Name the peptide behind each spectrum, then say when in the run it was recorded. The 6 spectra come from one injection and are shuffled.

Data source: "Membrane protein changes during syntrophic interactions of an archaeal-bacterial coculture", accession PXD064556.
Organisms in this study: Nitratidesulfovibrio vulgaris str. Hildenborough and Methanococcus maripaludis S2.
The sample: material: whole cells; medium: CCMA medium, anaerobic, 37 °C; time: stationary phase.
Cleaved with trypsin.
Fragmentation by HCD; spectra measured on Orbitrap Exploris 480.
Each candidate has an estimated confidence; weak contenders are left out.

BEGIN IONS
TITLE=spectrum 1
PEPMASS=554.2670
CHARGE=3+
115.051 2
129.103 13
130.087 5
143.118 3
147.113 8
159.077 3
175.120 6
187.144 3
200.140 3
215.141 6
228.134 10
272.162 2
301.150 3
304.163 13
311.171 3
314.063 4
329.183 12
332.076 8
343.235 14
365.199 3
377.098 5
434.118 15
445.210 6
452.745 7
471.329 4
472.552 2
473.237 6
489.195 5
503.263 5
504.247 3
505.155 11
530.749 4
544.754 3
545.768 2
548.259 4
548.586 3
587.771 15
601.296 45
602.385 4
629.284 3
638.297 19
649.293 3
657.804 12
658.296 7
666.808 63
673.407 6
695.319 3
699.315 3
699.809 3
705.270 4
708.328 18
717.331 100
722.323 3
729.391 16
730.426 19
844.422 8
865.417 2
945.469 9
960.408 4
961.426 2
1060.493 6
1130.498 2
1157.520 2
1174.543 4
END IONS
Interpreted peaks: 175.12 y1, 304.16 y2, 504.25 y4, 301.15 y5++, 729.39 y6, 365.20 y6++, 844.42 y7, 945.47 y8, 473.24 y8++, 1174.54 y10, 587.77 y10++, 638.30 y11++, 666.81 y12++, 717.33 y13++, 115.05 b2, 228.13 b3, 329.18 b4, 601.30 b7, 1060.49 b11, 530.75 b11++, 1157.52 y10-NH3, 657.80 y12-H2O++, 658.30 y12-NH3++, 708.33 y13-H2O++, 311.17 b4-H2O, 200.14 a3, 548.26 precursor-H2O+++, 548.59 precursor-NH3+++, 159.08 int. TG, 187.14 int. IT-CO, 215.14 int. IT, 272.16 int. GIT
Interpretation: GGITGTNDTDKPAEER (prob. 0.99)
tR = 9.3 min

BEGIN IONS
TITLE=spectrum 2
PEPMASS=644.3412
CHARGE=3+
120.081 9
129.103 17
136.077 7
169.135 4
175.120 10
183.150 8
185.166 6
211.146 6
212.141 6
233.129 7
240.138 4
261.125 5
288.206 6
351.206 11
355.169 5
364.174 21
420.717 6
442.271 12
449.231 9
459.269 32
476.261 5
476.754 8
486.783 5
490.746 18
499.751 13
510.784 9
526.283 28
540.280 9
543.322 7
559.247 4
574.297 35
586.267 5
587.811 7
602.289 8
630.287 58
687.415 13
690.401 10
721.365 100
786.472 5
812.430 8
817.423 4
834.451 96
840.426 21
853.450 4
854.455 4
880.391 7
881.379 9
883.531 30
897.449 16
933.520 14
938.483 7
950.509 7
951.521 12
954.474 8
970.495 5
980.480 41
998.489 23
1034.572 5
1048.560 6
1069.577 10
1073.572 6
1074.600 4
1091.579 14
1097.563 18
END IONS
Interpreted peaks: 175.12 y1, 459.27 y4, 574.30 y5, 721.37 y6, 834.45 y7, 933.52 y8, 1034.57 y9, 559.25 b5, 630.29 b6, 364.17 b7++, 840.43 b8, 420.72 b8++, 897.45 b9, 449.23 b9++, 998.49 b10, 499.75 b10++, 1097.56 b11, 817.42 y7-NH3, 1073.57 y10-H2O, 355.17 b7-H2O++, 980.48 b10-H2O, 490.75 b10-H2O++, 540.28 b11-H2O++, 602.29 a6, 812.43 a8, 970.50 a10, 183.15 int. PL-CO, 211.15 int. PL, 120.08 imm F
Interpretation: GRDETAPLGTVIFDNAVR (prob. 0.99)
tR = 32.1 min

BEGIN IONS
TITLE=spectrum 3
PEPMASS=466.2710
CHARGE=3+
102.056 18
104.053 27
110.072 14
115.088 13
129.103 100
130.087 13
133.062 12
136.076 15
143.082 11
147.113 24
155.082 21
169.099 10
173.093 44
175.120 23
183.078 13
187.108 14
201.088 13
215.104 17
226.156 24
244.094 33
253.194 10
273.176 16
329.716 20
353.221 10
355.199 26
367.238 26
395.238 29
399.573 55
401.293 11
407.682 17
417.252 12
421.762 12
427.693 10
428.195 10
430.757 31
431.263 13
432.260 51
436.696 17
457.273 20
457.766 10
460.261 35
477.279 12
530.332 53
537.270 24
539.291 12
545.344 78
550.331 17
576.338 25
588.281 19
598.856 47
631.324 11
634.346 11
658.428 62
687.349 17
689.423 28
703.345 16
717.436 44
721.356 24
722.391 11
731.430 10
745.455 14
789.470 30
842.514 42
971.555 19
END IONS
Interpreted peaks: 147.11 y1, 432.26 y3, 545.34 y4, 273.18 y4++, 658.43 y5, 329.72 y5++, 745.46 y6, 842.51 y7, 421.76 y7++, 971.56 y8, 550.33 y9++, 598.86 y10++, 399.57 y10+++, 201.09 b2, 129.10 y1-H2O, 130.09 y1-NH3, 477.28 y8-H2O++, 183.08 b2-H2O, 537.27 b5-H2O, 721.36 b7-H2O, 102.06 a1, 173.09 a2, 460.26 precursor-H2O+++, 355.20 int. PKE
Interpretation: EAPKEPSLLERK (prob. 0.90)
tR = 13.2 min

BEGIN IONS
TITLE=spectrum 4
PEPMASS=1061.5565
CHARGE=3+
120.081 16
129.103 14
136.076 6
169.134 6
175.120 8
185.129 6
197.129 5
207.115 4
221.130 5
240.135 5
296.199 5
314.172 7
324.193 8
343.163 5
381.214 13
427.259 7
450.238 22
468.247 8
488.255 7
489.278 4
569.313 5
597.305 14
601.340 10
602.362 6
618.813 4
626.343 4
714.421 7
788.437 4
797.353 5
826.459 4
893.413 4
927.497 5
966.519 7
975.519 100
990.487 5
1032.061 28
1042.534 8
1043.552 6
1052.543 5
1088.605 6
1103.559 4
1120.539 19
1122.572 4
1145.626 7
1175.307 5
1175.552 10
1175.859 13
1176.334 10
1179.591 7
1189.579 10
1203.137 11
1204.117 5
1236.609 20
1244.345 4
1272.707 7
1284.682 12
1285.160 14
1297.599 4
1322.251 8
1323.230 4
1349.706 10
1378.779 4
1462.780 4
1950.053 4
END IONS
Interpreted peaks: 175.12 y1, 489.28 y4, 626.34 y5, 826.46 y7, 1042.53 y9, 1179.59 y10, 1236.61 y11, 618.81 y11++, 1349.71 y12, 1462.78 y13, 788.44 y14++, 1950.05 y18, 975.52 y18++, 1032.06 y19++, 1088.61 y20++, 1145.63 y21++, 1203.14 y22++, 1284.68 y23++, 324.19 b3, 381.21 b4, 468.25 b5, 893.41 b8, 1120.54 b10, 966.52 y18-H2O++, 450.24 b5-H2O, 597.31 b6-H2O, 296.20 a3, 343.16 int. DNL, 488.26 int. PGGYL, 601.34 int. PGGYLL, 120.08 imm F, 136.08 imm Y
Interpretation: [Gln->pyro-Glu]-QVIGSFYDNLLPGGYLLIGHSESLHNISR (prob. 0.99)
tR = 48.4 min

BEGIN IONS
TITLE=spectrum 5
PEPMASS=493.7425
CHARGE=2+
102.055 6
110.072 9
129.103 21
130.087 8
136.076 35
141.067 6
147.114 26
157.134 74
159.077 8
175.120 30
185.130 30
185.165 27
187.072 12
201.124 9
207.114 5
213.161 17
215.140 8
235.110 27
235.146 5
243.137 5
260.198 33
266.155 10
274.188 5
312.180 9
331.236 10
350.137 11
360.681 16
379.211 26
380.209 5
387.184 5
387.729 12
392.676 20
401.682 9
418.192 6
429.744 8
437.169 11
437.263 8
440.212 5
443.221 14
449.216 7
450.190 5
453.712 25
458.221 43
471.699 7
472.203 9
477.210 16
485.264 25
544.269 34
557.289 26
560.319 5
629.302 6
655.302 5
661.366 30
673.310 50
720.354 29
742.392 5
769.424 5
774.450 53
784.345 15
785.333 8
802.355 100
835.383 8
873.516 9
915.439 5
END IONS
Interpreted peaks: 175.12 y1, 312.18 y2, 673.31 y5, 802.36 y6, 401.68 y6++, 915.44 y7, 458.22 y7++, 185.13 b2, 443.22 b4, 544.27 b5, 655.30 y5-H2O, 784.35 y6-H2O, 785.33 y6-NH3, 392.68 y6-H2O++, 449.22 y7-H2O++, 157.13 a2, 215.14 int. LE-CO, 243.14 int. LE, 102.06 imm E, 110.07 imm H
Interpretation: ALEETMHR (prob. 0.99)
tR = 9.7 min

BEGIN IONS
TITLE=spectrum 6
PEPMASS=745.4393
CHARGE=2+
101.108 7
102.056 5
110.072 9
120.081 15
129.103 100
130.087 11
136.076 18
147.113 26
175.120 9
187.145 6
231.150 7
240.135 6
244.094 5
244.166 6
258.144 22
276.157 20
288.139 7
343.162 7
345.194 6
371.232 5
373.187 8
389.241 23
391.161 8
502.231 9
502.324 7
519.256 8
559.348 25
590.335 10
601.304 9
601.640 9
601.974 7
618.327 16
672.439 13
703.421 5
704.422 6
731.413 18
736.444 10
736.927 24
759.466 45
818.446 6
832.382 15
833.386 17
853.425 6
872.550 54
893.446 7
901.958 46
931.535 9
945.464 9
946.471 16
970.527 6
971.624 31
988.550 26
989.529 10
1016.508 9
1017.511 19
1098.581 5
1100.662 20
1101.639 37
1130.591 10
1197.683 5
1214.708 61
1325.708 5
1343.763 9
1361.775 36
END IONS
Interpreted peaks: 147.11 y1, 276.16 y2, 389.24 y3, 502.32 y4, 559.35 y5, 672.44 y6, 759.47 y7, 872.55 y8, 971.62 y9, 1100.66 y10, 1361.78 y12, 519.26 b4, 618.33 b5, 731.41 b6, 818.45 b7, 931.54 b8, 988.55 b9, 1101.64 b10, 1214.71 b11, 1343.76 b12, 129.10 y1-H2O, 130.09 y1-NH3, 258.14 y2-H2O, 371.23 y3-H2O, 373.19 b3-NH3, 502.23 b4-NH3, 601.30 b5-NH3, 1197.68 b11-NH3, 101.11 a1, 590.34 a5, 703.42 a6, 736.93 precursor-NH3++, 244.09 int. NE, 343.16 int. NEV, 391.16 int. FNE, 102.06 imm E, 120.08 imm F
Interpretation: KFNEVISLGLLEK (prob. 0.99)
Another precursor seems to contribute: MGVALALGDDIDAAR (2+, m/z 744.39): 175.12 y1, 288.14 b3, 832.38 y8, 945.46 y9, 1016.51 y10
tR = 32.8 min